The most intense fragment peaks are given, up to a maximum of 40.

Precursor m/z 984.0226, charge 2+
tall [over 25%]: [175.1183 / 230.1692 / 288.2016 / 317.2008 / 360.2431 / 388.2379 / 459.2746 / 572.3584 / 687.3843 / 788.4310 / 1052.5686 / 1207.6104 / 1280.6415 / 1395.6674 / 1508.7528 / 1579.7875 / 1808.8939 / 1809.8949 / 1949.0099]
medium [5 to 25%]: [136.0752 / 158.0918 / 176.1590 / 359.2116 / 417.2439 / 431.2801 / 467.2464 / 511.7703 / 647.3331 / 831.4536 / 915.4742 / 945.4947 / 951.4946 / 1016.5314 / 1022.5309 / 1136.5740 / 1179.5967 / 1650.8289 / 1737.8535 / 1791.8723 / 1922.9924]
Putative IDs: {"(tmt)-SAALDTYANAITEEIR": "highly likely"}
PTMs: a TMT 6/10/11-plex tag on the N-terminus; Chemical formula: C82[13C]4H140N21[15N]O30; Calculated monoisotopic mass: 1966.0210 Da; Error: +4.9 ppm; Explained intensity: 77%; Cleavages seen: 14 of 15; Protein's organism: Nematostella vectensis; Precursor neutral mass: 1966.031 Da
Annotated peaks: 687.3843: b5, 1280.6415: y11, 230.1692: cleaved tag, 459.2746: b3, 175.1183: y1, 288.2016: y2, 1207.6104: b10, 317.2008: b1, 388.2379: b2, 1395.6674: y12, 572.3584: b4, 788.4310: b6, 1579.7875: y14, 1508.7528: y13, 360.2431: a2, 1650.8289: y15, 1179.5967: y10, 1022.5309: b8, 1016.5314: y9, 1136.5740: b9, 951.4946: b7, 136.0752: Y immonium, 431.2801: a3, 417.2439: y3, 158.0918: y1-NH3, 647.3331: y5, 831.4536: y7, 945.4947: y8

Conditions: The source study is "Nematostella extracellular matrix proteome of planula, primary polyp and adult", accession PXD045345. This one is from Nematostella vectensis. Recorded for this sample: material: decellularized mesoglea (extracellular matrix). Proteins were subjected to digestion with trypsin. The data come from Q Exactive.